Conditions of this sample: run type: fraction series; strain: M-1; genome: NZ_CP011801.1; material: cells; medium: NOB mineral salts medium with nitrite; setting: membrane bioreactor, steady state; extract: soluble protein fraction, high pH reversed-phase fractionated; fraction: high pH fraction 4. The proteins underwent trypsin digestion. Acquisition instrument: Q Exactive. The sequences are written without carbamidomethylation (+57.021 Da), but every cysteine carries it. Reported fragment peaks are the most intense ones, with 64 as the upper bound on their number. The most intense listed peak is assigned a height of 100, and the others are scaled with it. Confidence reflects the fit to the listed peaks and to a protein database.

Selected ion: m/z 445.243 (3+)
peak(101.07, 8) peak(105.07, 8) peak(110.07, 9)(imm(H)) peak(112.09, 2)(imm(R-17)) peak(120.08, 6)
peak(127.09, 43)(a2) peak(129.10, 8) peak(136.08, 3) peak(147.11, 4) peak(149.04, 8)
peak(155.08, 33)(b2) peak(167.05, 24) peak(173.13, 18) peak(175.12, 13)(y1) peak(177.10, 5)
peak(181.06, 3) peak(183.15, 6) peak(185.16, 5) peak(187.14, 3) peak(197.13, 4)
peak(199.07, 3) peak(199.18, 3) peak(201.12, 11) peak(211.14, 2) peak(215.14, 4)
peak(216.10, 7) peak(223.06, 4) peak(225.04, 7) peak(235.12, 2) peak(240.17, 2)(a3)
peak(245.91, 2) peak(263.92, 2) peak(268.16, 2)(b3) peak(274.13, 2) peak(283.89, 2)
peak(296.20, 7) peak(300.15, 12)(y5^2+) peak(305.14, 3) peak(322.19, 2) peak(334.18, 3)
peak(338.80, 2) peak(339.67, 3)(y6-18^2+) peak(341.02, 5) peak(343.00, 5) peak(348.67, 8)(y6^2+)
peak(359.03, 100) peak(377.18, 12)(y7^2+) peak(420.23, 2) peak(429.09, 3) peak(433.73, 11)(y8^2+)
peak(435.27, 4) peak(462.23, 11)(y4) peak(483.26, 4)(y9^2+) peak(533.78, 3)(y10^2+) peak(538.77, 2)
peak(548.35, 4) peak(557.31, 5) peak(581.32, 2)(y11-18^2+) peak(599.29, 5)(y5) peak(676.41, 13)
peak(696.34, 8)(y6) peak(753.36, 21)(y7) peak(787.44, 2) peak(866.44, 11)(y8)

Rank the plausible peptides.
GPLTVIGPHGTER, probability 0.99

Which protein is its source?
Putative Ribonuclease Z (NITMOv2_0470, A0A0K2G7H4), residues 87 to 99.